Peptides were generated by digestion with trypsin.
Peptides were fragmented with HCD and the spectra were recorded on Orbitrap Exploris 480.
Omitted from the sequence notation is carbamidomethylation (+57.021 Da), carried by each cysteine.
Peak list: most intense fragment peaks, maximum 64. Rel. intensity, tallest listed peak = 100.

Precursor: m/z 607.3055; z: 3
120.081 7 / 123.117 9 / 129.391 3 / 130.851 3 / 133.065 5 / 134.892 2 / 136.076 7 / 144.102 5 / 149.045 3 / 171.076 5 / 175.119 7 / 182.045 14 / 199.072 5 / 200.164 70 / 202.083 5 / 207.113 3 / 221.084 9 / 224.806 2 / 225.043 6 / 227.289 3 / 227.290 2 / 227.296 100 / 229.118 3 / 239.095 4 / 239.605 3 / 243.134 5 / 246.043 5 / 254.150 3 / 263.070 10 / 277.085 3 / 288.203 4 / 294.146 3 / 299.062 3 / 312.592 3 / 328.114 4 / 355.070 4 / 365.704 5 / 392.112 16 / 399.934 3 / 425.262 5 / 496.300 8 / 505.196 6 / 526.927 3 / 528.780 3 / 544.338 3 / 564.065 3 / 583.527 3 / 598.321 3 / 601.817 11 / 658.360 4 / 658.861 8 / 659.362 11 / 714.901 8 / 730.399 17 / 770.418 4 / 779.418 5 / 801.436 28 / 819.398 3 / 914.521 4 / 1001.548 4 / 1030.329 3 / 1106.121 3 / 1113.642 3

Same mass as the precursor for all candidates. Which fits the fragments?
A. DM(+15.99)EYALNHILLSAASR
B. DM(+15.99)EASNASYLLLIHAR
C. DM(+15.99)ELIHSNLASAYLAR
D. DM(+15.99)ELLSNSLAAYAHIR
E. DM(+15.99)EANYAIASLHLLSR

Which one? D, DM(+15.99)ELLSNSLAAYAHIR. b and y ions matched: 5 for A, 6 for B, 8 for C, 17 for D and 5 for E.

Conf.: 99%
Ions assigned:
136.076  Imm-Y
175.119  y1
199.072  b2-64
263.070  b2
288.203  y2
328.114  b3-64
365.704  y6^2
392.112  b3
425.262  y3
496.300  y4
505.196  b4
601.817  y11^2
658.360  y12^2
659.362  y5
714.901  y13^2
730.399  y6
770.418  y14-18^2
779.418  y14^2
801.436  y7
914.521  y8
1001.548  y9